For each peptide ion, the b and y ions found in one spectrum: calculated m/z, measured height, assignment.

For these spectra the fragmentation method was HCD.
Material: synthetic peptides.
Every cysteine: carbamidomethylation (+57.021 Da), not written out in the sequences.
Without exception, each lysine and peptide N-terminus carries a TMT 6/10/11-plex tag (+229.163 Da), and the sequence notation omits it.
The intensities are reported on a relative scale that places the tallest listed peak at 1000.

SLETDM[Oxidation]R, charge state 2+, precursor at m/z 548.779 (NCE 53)
175.119 = 1000 y1; 317.202 = 1000 b1; 322.154 = 135 y2; 430.286 = 595 b2; 559.329 = 541 b3;
660.377 = 108 b4; 775.404 = 216 b5

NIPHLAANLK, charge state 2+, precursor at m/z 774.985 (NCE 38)
344.213 = 1000 b1; 376.276 = 490 y1; 457.297 = 670 b2; 489.360 = 180 y2; 546.840 = 70 y8++;
603.403 = 110 y3; 674.440 = 130 y4; 691.409 = 170 b4; 745.477 = 290 y5; 804.493 = 130 b5;
858.561 = 260 y6; 875.530 = 100 b6; 995.620 = 130 y7; 1092.673 = 510 y8

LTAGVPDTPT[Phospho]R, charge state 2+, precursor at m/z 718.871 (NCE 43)
175.119 = 620 y1; 343.254 = 510 b1; 444.302 = 350 b2; 515.339 = 270 b3; 572.361 = 1000 b4;
671.429 = 440 b5; 883.509 = 180 b7

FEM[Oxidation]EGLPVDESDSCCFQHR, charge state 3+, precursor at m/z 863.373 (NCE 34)
175.119 = 300 y1; 312.178 = 120 y2; 374.171 = 20 y5++; 377.239 = 60 b1; 440.236 = 170 y3;
454.187 = 60 y6++; 497.703 = 130 y7++; 506.281 = 190 b2; 555.216 = 50 y8++; 587.305 = 170 y4;
598.732 = 120 y9++; 653.317 = 120 b3; 663.254 = 80 y10++; 720.767 = 150 y11++; 747.336 = 190 y5;
782.359 = 80 b4; 818.828 = 350 y13++; 839.381 = 880 b5; 907.366 = 160 y6; 952.465 = 1000 b6;
994.398 = 360 y7; 1109.425 = 180 y8; 1148.586 = 50 b8; 1196.457 = 240 y9; 1263.613 = 30 b9;
1325.500 = 140 y10; 1440.527 = 240 y11; 1539.595 = 50 y12; 1636.648 = 110 y13